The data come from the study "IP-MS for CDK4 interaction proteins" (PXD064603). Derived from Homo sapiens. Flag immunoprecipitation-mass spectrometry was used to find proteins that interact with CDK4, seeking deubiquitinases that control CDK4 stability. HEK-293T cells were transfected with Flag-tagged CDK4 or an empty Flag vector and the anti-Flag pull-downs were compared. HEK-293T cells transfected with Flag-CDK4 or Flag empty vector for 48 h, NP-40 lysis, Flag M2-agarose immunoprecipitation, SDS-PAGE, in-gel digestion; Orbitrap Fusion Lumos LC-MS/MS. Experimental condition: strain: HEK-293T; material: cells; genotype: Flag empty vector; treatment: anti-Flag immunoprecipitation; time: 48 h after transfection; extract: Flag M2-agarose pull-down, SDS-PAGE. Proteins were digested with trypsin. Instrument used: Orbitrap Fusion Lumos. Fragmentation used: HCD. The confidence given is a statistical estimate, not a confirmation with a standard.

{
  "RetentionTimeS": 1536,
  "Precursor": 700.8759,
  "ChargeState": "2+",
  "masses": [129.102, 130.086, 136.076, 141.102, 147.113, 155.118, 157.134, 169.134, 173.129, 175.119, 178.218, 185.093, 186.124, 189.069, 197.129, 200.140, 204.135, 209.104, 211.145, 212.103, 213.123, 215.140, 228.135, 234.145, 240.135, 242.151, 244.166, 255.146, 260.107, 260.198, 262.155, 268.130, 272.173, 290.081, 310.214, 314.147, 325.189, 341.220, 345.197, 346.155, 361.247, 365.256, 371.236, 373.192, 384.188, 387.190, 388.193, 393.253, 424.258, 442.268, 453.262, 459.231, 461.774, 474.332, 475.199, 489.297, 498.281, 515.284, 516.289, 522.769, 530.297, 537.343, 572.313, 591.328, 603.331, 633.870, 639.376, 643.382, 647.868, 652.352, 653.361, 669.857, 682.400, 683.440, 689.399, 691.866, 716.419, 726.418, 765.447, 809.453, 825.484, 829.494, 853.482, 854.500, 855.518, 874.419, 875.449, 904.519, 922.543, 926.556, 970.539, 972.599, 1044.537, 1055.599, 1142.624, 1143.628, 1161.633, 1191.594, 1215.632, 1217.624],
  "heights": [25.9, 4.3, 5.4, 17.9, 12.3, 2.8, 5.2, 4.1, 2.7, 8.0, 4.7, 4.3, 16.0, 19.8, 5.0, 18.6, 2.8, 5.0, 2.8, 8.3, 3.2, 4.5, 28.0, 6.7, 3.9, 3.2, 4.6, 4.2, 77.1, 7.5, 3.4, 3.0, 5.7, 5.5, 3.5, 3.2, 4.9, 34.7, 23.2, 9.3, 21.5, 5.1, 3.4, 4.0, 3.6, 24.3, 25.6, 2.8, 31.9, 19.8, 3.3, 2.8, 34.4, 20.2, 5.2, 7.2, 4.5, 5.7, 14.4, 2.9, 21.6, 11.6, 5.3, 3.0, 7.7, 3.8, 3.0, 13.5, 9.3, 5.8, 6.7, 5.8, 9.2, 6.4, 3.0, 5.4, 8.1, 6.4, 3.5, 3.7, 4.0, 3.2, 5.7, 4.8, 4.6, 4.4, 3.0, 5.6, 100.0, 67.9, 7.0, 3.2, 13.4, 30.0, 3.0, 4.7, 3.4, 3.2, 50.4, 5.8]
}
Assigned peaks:
926.556: y8
1215.632: y10
1055.599: y9
346.155: b2
716.419: y6
175.119: y1
603.331: y5
272.173: y2
691.866: prec-H2O++
475.199: b3
255.146: y2-NH3
371.236: y3
829.494: y7
Putative peptide: K(cam)C(cam)EPIIMTVPR (about even, 45%) or (cam)-KC(cam)EPIIMTVPR (about even, 45%)
Positional isomers that this scan does not fully resolve.